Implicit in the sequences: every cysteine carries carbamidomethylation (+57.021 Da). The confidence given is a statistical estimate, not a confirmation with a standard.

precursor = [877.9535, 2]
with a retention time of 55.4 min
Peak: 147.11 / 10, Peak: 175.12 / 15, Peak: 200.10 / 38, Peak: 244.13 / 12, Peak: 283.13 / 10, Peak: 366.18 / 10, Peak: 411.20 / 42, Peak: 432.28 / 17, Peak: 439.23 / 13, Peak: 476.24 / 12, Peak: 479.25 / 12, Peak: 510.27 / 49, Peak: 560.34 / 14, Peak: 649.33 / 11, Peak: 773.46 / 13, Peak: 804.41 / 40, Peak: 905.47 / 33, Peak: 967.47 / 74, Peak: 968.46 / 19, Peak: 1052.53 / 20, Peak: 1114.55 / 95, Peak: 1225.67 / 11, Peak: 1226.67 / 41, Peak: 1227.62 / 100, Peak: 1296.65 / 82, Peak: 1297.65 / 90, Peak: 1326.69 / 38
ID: AAGAGTVLFYEDQSVVK (99%)
Molecular formula: C79H123N19O26
Calculated mass: 1753.8887 Da
Backbone bonds with an ion: 9 of 16
Source protein: Nitroreductase domain-containing protein (BruAb2_0725, Q577Q3)
Location: 90-106
Taxon: Brucella abortus
Precursor neutral mass: 1753.892 Da
Cleavage: one end was not made by the enzyme
Order not fixed by the main ion series: A1-G3, A4-T6, E11-D12, S14-V16
Ions assigned: 147.11 = y1, 200.10 = b3, 411.20 = b6-H2O, 432.28 = y4, 510.27 = b7-H2O, 560.34 = y5, 804.41 = y7, 967.47 = y8, 1114.55 = y9, 1227.62 = y10, 1326.69 = y11

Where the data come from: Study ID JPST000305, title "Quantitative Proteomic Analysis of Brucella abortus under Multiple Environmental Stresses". Sample source (organism): Brucella abortus. Peptides were generated by digestion with trypsin. The data come from Q Exactive.